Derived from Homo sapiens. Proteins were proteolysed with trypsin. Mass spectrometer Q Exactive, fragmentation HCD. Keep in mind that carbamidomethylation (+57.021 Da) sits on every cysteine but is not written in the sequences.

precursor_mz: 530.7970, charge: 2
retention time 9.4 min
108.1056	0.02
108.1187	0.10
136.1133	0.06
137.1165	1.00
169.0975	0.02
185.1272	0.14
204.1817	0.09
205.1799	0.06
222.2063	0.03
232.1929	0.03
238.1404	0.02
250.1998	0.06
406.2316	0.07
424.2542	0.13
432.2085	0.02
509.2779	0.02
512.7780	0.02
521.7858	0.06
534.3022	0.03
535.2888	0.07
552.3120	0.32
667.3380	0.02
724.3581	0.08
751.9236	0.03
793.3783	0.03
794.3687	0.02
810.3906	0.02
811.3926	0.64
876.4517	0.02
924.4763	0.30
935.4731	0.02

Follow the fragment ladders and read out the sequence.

Taking the precursor at m/z 530.7970 with its charge of 2+, we get a neutral mass of 1059.579 Da.

Take water plus a proton (19.018) as the start and read the y series from the C-terminus:
y1 185.1272: +166.1094 = R(+10.01)
y 424.2542: +239.1270 = a stretch that the mass alone does not identify
y 552.3120: +128.0578 = Q
y 667.3380: +115.0260 = D
y 724.3581: +57.0201 = G
y 811.3926: +87.0345 = S
y 924.4763: +113.0837 = L/I
What remains between the final y ion and the whole peptide (MH+)? 136.11 = K(+8.01)

b ladder as read from the N-terminus, with a proton (1.007) as the base:
b 250.1998: +249.1925 = a stretch that the mass alone does not identify
b 509.2779: +259.0781 = a stretch that the mass alone does not identify

Result: K(+8.01)LSGDQ[239.1270]R(+10.01), incomplete where a mass is shown. Any L could be I.

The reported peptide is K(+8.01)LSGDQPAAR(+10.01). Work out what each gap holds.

Gap 239.1270 -> PAA (239.127)
The peptide's calculated mass is 1059.579 Da.

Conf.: 0.99
Fragment ions: [(811.3926, "y8"), (552.3120, "y5"), (924.4763, "y9"), (185.1272, "y1"), (424.2542, "y4"), (724.3581, "y7"), (535.2888, "y5-17"), (250.1998, "b2"), (521.7858, "p-18(2+)"), (232.1929, "b2-18"), (793.3783, "y8-18"), (222.2063, "a2"), (509.2779, "b5"), (667.3380, "y6"), (794.3687, "y8-17"), (169.0975, "internal PA")]